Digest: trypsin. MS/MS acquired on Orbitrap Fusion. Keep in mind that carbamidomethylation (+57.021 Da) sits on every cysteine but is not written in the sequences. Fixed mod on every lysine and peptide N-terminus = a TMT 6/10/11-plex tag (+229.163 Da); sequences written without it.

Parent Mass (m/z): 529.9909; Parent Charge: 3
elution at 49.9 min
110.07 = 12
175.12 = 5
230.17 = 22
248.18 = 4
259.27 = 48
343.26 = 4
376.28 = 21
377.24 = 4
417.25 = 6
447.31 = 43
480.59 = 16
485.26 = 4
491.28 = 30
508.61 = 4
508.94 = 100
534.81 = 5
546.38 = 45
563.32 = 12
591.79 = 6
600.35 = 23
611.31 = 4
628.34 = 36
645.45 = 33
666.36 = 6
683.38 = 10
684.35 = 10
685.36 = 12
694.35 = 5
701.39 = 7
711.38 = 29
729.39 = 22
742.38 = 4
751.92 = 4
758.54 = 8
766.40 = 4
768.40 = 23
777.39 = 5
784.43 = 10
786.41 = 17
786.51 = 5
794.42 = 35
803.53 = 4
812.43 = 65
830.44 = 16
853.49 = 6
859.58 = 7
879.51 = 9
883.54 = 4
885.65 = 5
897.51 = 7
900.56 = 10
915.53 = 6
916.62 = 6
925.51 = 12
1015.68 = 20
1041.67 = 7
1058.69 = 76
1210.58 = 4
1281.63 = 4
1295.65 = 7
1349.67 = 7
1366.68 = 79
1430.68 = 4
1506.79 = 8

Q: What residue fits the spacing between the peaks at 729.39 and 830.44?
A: The two peaks differ by 101.05; this matches threonine (T), residue mass 101.05.

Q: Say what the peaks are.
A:
  376.28 y1 +K
  447.31 y2 +A
  546.38 y3 +V
  645.45 y4 +V
  758.54 y5 +I
  859.58 y6 +T
  377.24 b1 +F
  491.28 b2 +N
  628.34 b3 +H
  729.39 b4 +T
  830.44 b5 +T
  611.31 b3-NH3
  711.38 b4-H2O
  812.43 b5-H2O
  925.51 b6-H2O
  600.35 a3
  701.39 a4
  110.07 H immonium
  230.17 tag ion

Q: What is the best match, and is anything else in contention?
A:
- FNHTTIVVAK | 99%

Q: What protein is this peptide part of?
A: Uncharacterized protein YhbB (yhbB, O31589), residues 256 to 265.